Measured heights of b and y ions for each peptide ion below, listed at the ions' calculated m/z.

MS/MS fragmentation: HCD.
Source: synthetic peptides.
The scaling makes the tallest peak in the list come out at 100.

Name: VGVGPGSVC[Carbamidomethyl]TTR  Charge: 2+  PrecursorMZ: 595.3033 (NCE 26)
-----
[157.097,7] [b2]
[175.119,3] [y1]
[256.166,8] [b3]
[276.167,2] [y2]
[313.187,16] [b4]
[377.214,4] [y3]
[410.240,1] [b5]
[439.213,67] [y8^2+]
[467.261,2] [b6]
[467.724,100] [y9^2+]
[517.258,26] [y10^2+]
[537.245,15] [y4]
[545.769,15] [y11^2+]
[554.293,1] [b7]
[636.313,12] [y5]
[653.362,1] [b8]
[723.345,9] [y6]
[780.367,12] [y7]
[877.420,60] [y8]
[934.441,60] [y9]
[1033.510,4] [y10]
[1090.531,4] [y11]
-----

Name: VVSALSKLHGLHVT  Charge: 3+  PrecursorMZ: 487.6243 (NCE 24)
-----
[120.066,4] [y1]
[199.144,19] [b2]
[219.134,2] [y2]
[286.176,2] [b3]
[356.193,2] [y3]
[496.288,4] [y9^2+]
[496.798,2] [b10^2+]
[526.298,2] [y5]
[552.830,15] [y10^2+]
[553.340,8] [b11^2+]
[588.348,7] [y11^2+]
[621.870,9] [b12^2+]
[631.864,100] [y12^2+]
[663.357,2] [y6]
[671.404,3] [b13^2+]
[681.399,14] [y13^2+]
[776.441,1] [y7]
[991.568,1] [y9]
-----

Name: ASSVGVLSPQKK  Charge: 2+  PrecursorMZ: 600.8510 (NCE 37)
-----
[147.113,7] [y1]
[159.076,15] [b2]
[246.108,14] [b3]
[275.208,24] [y2]
[345.177,2] [b4]
[350.721,2] [y6^2+]
[400.255,2] [y7^2+]
[402.198,5] [b5]
[403.266,5] [y3]
[428.766,13] [y8^2+]
[478.300,7] [y9^2+]
[500.319,91] [y4]
[521.816,5] [y10^2+]
[565.332,3] [y11^2+]
[587.351,53] [y5]
[700.435,56] [y6]
[799.504,17] [y7]
[856.525,100] [y8]
[955.594,12] [y9]
[1042.625,8] [y10]
-----

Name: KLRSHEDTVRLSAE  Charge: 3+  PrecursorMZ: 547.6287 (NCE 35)
-----
[148.060,97] [y1]
[219.098,28] [y2]
[306.130,4] [y3]
[311.693,92] [b5^2+]
[376.214,72] [b6^2+]
[398.287,6] [b3]
[419.214,4] [y4]
[433.728,66] [b7^2+]
[484.251,14] [b8^2+]
[485.319,5] [b4]
[510.254,4] [y9^2+]
[533.786,4] [b9^2+]
[575.315,27] [y5]
[578.783,7] [y10^2+]
[611.836,21] [b10^2+]
[622.378,31] [b5]
[668.378,8] [b11^2+]
[674.383,37] [y6]
[700.350,37] [y12^2+]
[711.894,35] [b12^2+]
[747.413,44] [b13^2+]
[751.421,4] [b6]
[756.892,100] [y13^2+]
[775.431,85] [y7]
[866.448,8] [b7]
[890.458,94] [y8]
[1019.500,33] [y9]
[1066.564,3] [b9]
-----

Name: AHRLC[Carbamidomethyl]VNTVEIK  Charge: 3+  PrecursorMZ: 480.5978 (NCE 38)
-----
[147.113,100] [y1]
[183.106,12] [b3^2+]
[209.103,41] [b2]
[239.648,6] [b4^2+]
[260.197,79] [y2]
[319.663,53] [b5^2+]
[365.204,30] [b3]
[369.197,19] [b6^2+]
[389.239,19] [y3]
[426.219,59] [b7^2+]
[476.743,47] [b8^2+]
[478.288,16] [b4]
[481.752,7] [y8^2+]
[488.308,16] [y4]
[526.277,4] [b9^2+]
[589.356,13] [y5]
[616.345,5] [y10^2+]
[638.319,33] [b5]
[684.874,2] [y11^2+]
[703.398,12] [y6]
[737.388,14] [b6]
[802.467,2] [y7]
[851.430,15] [b7]
[952.478,11] [b8]
[1051.547,3] [b9]
[1180.589,6] [b10]
-----

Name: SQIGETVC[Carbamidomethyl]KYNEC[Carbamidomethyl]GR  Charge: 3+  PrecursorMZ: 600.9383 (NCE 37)
-----
[175.119,12] [y1]
[216.098,100] [b2]
[232.140,6] [y2]
[329.182,6] [b3]
[386.203,1] [b4]
[392.171,20] [y3]
[463.711,6] [y7^2+]
[521.214,12] [y4]
[543.726,25] [y8^2+]
[593.261,6] [y9^2+]
[635.257,37] [y5]
[643.784,14] [y10^2+]
[708.306,5] [y11^2+]
[736.816,30] [y12^2+]
[793.359,16] [y13^2+]
[798.320,67] [y6]
[926.415,40] [y7]
[1086.446,64] [y8]
[1185.514,15] [y9]
[1286.562,5] [y10]
-----

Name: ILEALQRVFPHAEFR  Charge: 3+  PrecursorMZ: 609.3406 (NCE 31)
-----
[175.119,6] [y1]
[227.175,14] [b2]
[322.187,7] [y2]
[330.167,1] [y5^2+]
[356.218,3] [b3]
[378.693,6] [y6^2+]
[412.753,4] [b7^2+]
[462.287,2] [b8^2+]
[522.267,9] [y4]
[643.841,7] [y10^2+]
[659.326,5] [y5]
[700.383,11] [y11^2+]
[735.902,31] [y12^2+]
[756.379,16] [y6]
[800.423,100] [y13^2+]
[856.965,45] [y14^2+]
[903.447,1] [y7]
[923.567,3] [b8]
[1002.516,3] [y8]
[1070.636,6] [b9]
-----

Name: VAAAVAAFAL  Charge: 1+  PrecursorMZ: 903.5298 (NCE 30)
-----
[171.113,8] [b2]
[203.139,4] [y2]
[242.150,40] [b3]
[313.187,100] [b4]
[350.207,4] [y3]
[412.255,37] [b5]
[483.293,55] [b6]
[492.282,3] [y5]
[554.330,38] [b7]
[701.398,15] [b8]
[772.435,5] [b9]
-----

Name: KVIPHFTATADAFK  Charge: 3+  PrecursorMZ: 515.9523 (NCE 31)
-----
[147.113,61] [y1]
[183.113,16] [y3^2+]
[228.171,7] [b2]
[288.187,51] [b5^2+]
[294.181,21] [y2]
[341.255,18] [b3]
[361.721,7] [b6^2+]
[365.218,39] [y3]
[412.245,12] [b7^2+]
[438.307,13] [b4]
[480.245,13] [y4]
[498.287,4] [b9^2+]
[551.282,21] [y5]
[554.775,69] [y10^2+]
[575.366,45] [b5]
[591.319,13] [b11^2+]
[603.301,93] [y11^2+]
[652.330,37] [y6]
[659.843,19] [y12^2+]
[709.377,21] [y13^2+]
[723.367,69] [y7]
[824.415,100] [y8]
[971.483,64] [y9]
[1108.542,4] [y10]
[1205.595,4] [y11]
-----

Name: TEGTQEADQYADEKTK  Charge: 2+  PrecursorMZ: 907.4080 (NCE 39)
-----
[147.113,18] [y1]
[231.098,100] [b2]
[248.160,57] [y2]
[288.119,39] [b3]
[376.255,38] [y3]
[389.167,5] [b4]
[505.298,42] [y4]
[620.325,30] [y5]
[691.362,30] [y6]
[854.425,24] [y7]
[982.484,5] [y8]
[1097.511,16] [y9]
[1168.548,23] [y10]
[1297.591,6] [y11]
-----

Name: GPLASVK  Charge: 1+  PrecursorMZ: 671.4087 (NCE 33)
-----
[147.113,51] [y1]
[155.081,42] [b2]
[246.181,21] [y2]
[268.166,63] [b3]
[333.213,100] [y3]
[339.203,44] [b4]
[404.250,75] [y4]
[426.235,42] [b5]
[517.334,8] [y5]
[525.303,32] [b6]
[614.387,10] [y6]
-----

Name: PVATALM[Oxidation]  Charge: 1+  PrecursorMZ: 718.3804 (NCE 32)
-----
[166.053,71] [y1]
[197.128,60] [b2]
[268.166,89] [b3]
[279.137,78] [y2]
[350.174,21] [y3]
[369.213,74] [b4]
[440.250,100] [b5]
[451.222,34] [y4]
[522.259,18] [y5]
[553.334,45] [b6]
-----

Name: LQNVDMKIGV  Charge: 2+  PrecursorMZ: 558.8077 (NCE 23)
-----
[118.086,2] [y1]
[175.108,9] [y2]
[242.150,69] [b2]
[288.192,4] [y3]
[356.193,17] [b3]
[415.215,1] [b7^2+]
[416.287,10] [y4]
[438.236,3] [y8^2+]
[455.261,13] [b4]
[471.758,4] [b8^2+]
[500.268,3] [b9^2+]
[502.266,14] [y9^2+]
[547.327,11] [y5]
[570.288,4] [b5]
[662.354,40] [y6]
[761.423,16] [y7]
[829.424,5] [b7]
[875.466,100] [y8]
[942.508,8] [b8]
[999.529,2] [b9]
[1003.524,2] [y9]
-----

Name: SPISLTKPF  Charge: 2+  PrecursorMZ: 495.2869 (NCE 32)
-----
[166.086,3] [y1]
[185.092,82] [b2]
[263.139,100] [y2]
[298.176,29] [b3]
[385.208,15] [b4]
[391.234,23] [y3]
[403.245,2] [y7^2+]
[412.747,1] [b8^2+]
[451.771,36] [y8^2+]
[492.282,17] [y4]
[498.292,3] [b5]
[599.340,3] [b6]
[605.366,13] [y5]
[692.398,63] [y6]
[727.435,2] [b7]
[805.482,17] [y7]
-----